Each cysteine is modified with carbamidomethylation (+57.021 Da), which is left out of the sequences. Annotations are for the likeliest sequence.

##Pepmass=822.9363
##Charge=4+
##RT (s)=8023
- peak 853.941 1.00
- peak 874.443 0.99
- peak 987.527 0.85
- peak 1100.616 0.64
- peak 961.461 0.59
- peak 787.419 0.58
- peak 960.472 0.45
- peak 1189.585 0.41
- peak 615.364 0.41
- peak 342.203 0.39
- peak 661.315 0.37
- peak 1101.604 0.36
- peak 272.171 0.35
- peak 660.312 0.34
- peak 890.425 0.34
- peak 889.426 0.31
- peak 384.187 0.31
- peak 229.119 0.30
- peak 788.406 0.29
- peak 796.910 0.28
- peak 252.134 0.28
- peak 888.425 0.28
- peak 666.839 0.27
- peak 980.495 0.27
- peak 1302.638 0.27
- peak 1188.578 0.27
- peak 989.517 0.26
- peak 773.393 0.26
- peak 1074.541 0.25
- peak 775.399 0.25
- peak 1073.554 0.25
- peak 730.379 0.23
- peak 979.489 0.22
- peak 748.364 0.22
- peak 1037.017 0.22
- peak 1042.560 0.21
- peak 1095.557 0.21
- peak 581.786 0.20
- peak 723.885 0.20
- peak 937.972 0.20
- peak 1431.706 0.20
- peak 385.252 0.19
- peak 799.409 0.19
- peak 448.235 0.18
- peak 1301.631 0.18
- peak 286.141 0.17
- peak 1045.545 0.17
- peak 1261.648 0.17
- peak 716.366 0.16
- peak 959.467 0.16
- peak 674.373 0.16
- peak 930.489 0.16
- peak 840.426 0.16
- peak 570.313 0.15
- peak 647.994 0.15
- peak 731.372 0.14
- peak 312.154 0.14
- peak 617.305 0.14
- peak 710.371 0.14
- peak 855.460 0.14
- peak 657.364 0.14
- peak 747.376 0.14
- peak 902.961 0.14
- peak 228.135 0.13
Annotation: {"272.171": "y2 +PR", "385.252": "y3 +L", "615.364": "y5 +MV", "730.379": "y6 +D", "787.419": "y7 +G", "874.443": "y8 +S", "987.527": "y9 +I", "1100.616": "y10 +L", "657.364": "y12(2+) +NV", "799.409": "b8", "581.786": "b11(2+) +PEH", "1261.648": "b12 +V", "666.839": "b13(2+) +A", "796.910": "b15(2+) +LF", "853.941": "b16(2+) +N", "937.972": "b18(2+) +PA", "1045.545": "b20(2+) +TN", "710.371": "b7-H2O", "979.489": "b19-H2O(2+)", "1037.017": "b20-NH3(2+)", "384.187": "int NPAT"}
Peptide: VITGYGHAPEHVALFNPATNVLISGDMVLPR 99%
Molecular formula: C149H234N40O42S
Calculated mass: 3287.7125 Da
Precursor error: +1.1 ppm
Explained intensity: 43%
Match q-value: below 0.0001
From protein: Metallo-beta-lactamase superfamily protein (Rmet_0101, Q1LS89)
Species: Cupriavidus metallidurans
Order not fixed by the main ion series: V1-A8, P9-H11, L14-F15, P17-A18, M27-V28, P30-R31
Further peaks fit a co-eluting peptide: VLELDLADIPDAMAR (2+, m/z 821.43): b3 342.203, y4 448.235, b5 570.313, y6 660.312, y7 773.393, y8 888.425

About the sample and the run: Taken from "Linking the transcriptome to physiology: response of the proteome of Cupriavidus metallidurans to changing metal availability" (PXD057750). The origin of the sample is Cupriavidus metallidurans CH34. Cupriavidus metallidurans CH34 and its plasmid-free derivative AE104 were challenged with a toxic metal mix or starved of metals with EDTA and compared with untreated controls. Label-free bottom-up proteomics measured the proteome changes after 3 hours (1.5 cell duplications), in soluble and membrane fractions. Sample conditions: medium: Tris-buffered mineral salt medium with sodium gluconate. Digestion: trypsin. Which instrument and fragmentation? Orbitrap Exploris 480 and HCD.